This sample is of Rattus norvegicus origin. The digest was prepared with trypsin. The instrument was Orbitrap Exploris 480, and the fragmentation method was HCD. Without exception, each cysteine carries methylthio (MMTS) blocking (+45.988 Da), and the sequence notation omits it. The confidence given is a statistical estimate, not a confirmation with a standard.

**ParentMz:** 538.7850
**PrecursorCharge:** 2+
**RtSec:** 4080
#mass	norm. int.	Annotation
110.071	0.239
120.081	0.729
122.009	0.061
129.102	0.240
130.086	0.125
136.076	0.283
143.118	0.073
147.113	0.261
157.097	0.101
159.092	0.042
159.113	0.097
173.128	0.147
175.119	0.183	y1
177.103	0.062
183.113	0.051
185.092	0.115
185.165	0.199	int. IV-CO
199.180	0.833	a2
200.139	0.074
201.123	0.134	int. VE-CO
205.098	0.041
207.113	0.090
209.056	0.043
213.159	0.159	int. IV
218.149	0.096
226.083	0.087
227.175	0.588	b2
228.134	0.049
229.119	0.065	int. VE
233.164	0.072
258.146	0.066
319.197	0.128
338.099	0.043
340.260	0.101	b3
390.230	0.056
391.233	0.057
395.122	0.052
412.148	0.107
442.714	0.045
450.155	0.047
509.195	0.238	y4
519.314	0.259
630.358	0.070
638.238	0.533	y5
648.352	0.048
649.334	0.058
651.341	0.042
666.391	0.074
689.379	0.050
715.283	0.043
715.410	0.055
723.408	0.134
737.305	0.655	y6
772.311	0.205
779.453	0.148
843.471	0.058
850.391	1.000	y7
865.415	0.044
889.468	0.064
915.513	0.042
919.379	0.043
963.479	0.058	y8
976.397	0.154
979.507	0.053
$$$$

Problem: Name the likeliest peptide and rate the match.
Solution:
- LIIVEGCQR [99%]

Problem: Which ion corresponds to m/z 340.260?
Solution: m/z 340.260 represents b3, namely the first 3 residues (LII), charge 1+.

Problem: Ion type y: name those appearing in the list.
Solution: y1, y4, y5, y6, y7 and y8.

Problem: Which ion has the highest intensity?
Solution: At m/z 850.391: y7, corresponding to the last 7 residues (IVEGCQR), charge 1+.

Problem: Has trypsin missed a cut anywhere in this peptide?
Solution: Missed sites: 0.